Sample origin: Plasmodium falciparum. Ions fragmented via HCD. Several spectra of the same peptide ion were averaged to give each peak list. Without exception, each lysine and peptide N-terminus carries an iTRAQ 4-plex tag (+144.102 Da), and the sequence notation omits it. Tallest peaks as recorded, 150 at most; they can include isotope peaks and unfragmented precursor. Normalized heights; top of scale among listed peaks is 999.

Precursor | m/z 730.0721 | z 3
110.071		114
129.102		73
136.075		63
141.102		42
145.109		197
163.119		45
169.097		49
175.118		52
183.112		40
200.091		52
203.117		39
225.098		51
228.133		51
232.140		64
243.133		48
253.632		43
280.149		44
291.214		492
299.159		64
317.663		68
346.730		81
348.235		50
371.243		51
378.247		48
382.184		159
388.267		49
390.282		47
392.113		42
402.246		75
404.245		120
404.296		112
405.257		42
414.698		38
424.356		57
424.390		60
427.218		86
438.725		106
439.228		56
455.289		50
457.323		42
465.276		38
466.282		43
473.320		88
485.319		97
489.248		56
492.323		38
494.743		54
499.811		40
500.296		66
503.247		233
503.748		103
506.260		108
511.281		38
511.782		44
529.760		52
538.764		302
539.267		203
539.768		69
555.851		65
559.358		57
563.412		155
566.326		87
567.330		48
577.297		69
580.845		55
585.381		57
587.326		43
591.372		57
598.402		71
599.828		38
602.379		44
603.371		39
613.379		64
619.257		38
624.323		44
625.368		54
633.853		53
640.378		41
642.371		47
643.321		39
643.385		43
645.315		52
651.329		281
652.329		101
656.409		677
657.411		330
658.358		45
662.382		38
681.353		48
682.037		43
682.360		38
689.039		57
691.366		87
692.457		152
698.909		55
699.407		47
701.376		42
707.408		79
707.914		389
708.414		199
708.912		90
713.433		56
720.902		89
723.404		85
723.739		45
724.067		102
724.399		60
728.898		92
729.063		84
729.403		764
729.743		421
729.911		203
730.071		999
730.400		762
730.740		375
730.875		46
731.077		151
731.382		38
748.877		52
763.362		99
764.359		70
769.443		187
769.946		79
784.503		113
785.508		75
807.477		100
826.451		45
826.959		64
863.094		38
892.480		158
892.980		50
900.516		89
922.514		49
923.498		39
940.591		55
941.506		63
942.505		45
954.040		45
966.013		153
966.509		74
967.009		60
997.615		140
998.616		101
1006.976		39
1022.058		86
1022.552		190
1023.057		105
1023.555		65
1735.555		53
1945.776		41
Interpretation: LFMDITKEDDEKK
Confidence: very high
Other possibilities: none
Molecular formula: C86[13C]12H162N20[15N]4O29S
Explained intensity: 33%
Bond coverage: 10 of 12
Peak labels: precursor^3 730.071, precursor^3 13C 730.400, y1 291.214, precursor^3 13C2 730.740, b4 651.329, tag ion 145.109, y9^2 769.443, y11^2 892.480, y2 563.412, y12^2 966.013, y3 692.457, precursor^3 13C3 731.077, y4^2 404.245, precursor-H2O^3 724.067, b4 13C 652.329, y4 807.477, b9^2 691.366, y3^2 346.730, y9^2 13C 769.946, y12^2 13C 966.509, y10^2 826.959, precursor-H2O^3 13C 724.399, y12^2 13C2 967.009, b8^2 633.853, b10^2 748.877, y11^2 13C 892.980, y5 922.514, b2 405.257, y7^2 662.382